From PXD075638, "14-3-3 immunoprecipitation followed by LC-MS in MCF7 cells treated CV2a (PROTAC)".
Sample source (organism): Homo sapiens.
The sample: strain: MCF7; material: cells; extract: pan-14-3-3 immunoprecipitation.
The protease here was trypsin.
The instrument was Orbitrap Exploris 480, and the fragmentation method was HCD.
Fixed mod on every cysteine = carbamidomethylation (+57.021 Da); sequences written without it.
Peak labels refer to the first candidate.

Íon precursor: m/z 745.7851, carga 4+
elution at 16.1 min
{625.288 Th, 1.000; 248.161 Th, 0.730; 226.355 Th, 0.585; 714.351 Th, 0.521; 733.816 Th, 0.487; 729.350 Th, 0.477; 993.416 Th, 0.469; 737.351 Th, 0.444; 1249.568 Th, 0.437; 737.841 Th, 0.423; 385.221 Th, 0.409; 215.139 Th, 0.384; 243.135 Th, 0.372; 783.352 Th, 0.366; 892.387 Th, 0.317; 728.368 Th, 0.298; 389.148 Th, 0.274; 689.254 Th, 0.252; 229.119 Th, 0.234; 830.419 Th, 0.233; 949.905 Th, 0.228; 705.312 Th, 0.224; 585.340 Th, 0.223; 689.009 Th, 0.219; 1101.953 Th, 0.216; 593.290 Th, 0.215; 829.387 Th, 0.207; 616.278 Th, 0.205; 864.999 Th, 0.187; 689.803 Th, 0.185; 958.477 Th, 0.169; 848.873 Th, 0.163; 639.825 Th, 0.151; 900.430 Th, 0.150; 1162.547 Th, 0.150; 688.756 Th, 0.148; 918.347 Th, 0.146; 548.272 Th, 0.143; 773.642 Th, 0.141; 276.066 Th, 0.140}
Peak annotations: 248.161 [y2] | 548.272 [y5] | 829.387 [y8] | 900.430 [y9] | 705.312 [y13++] | 733.816 [y14++] | 783.352 [y15++] | 848.873 [y16++] | 892.387 [y17++] | 949.905 [y18++] | 993.416 [y19++] | 1101.953 [y21++] | 688.756 [y25++++] | 229.119 [b2] | 389.148 [b3] | 689.009 [y25++++ M+1] | 689.254 [y25++++ M+2]
Candidates, best first:
#1 LDCCNDGCSDSMVGHNEEASGHNGETK: 99%
Molecular formula: C112H174N38O50S4
Calculated monoisotopic mass: 2979.1124 Da
Error: -0.4 ppm
Matched intensity: 39%
Bond coverage: 14 of 26
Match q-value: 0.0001
Protein: Hamartin (TSC1, Q92574)
Protein positions: 993-1019
Organism: Homo sapiens
Neutral mass: 2979.111 Da
Residues whose order the peaks leave open: L1-D2, C4-D6, G7-C8, H15-E18, S20-H22, N23-E25, T26-K27
Looks chimeric with: LESGM(ox)QNMSIHTK [z=2] - 243.135 [b2] | 385.221 [y3] | 585.340 [y5] | 830.419 [y7] | 958.477 [y8] | 1249.568 [y11]